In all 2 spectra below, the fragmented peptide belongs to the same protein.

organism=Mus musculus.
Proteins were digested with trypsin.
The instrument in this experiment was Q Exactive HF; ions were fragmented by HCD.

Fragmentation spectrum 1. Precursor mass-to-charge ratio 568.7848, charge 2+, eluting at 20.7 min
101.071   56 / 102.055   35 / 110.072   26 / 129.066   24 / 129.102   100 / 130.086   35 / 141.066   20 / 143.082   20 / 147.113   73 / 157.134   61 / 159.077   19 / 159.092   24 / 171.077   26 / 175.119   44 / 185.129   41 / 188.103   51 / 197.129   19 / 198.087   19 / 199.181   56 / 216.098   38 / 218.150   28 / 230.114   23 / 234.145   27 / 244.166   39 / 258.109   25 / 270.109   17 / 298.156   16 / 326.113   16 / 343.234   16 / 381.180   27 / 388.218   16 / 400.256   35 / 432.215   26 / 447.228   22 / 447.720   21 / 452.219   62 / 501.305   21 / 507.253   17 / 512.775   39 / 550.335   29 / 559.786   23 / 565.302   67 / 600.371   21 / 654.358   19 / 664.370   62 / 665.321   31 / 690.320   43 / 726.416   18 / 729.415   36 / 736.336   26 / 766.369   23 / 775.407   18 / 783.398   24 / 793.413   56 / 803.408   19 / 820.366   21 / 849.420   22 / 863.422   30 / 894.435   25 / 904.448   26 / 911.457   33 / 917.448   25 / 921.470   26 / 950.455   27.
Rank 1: NTQEVIAM[+15.9949]SK (0.99)
Matched peaks: y1 = 147.113, y2 = 234.145, y3 = 381.180, y4 = 452.219, y5 = 565.302, y6 = 664.370, y7 = 793.413, y8 = 921.470, b2 = 216.098, y1-H2O = 129.102, y1-NH3 = 130.086, y4-CH4SO = 388.218, y5-CH4SO = 501.305, y6-CH4SO = 600.371, y7-CH4SO = 729.415, y7-H2O = 775.407, y8-NH3 = 904.448, b2-H2O = 198.087, a2 = 188.103, imm Q = 101.071, imm E = 102.055
Another precursor seems to contribute: AISPTSATSSGR (2+), giving y1 = 175.119, b2 = 185.129, y5 = 507.253, y7 = 665.321, y8 = 766.369, y9 = 863.422, y10 = 950.455

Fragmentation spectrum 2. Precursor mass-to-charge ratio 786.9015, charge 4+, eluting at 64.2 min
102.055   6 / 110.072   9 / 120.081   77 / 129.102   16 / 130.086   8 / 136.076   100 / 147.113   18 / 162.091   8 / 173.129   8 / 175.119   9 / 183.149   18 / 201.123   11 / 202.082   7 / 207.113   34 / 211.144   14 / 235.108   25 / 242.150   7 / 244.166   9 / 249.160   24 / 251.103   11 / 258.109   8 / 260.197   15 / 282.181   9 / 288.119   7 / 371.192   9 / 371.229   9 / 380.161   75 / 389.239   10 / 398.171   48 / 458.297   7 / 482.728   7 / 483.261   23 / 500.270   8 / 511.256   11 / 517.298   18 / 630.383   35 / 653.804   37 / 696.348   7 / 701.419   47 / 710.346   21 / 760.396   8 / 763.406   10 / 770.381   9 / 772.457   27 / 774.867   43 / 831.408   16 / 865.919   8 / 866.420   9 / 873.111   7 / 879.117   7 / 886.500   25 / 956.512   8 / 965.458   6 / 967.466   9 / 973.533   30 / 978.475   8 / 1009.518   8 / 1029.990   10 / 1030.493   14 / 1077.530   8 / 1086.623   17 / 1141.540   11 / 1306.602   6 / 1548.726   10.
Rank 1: FSYIPLATC[+57.0215]HFHINDLELSNAALQELK (0.99)
Matched peaks: y1 = 147.113, y2 = 260.197, y3 = 389.239, y4 = 517.298, y5 = 630.383, y6 = 701.419, y7 = 772.457, y8 = 886.500, y9 = 973.533, y10 = 1086.623, b2 = 235.108, b3 = 398.171, b4 = 511.256, b17 2+ = 1029.990, y1-H2O = 129.102, y1-NH3 = 130.086, y3-H2O = 371.229, y4-NH3 = 500.270, y9-NH3 = 956.512, b3-H2O = 380.161, b18-H2O 2+ = 1077.530, a2 = 207.113, a4 = 483.261, int LS-CO = 173.129, int IP-CO = 183.149, int LS = 201.123, int SN = 202.082, int IP = 211.144, int LQ = 242.150, int SY = 251.103, int QE = 258.109, int PLA = 282.181, int LQE = 371.192, imm E = 102.055, imm H = 110.072, imm F = 120.081, imm Y = 136.076, b17 2+ 13C = 1030.493

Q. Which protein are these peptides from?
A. Interferon-induced very large GTPase 1 (Gvin1, Q80SU7).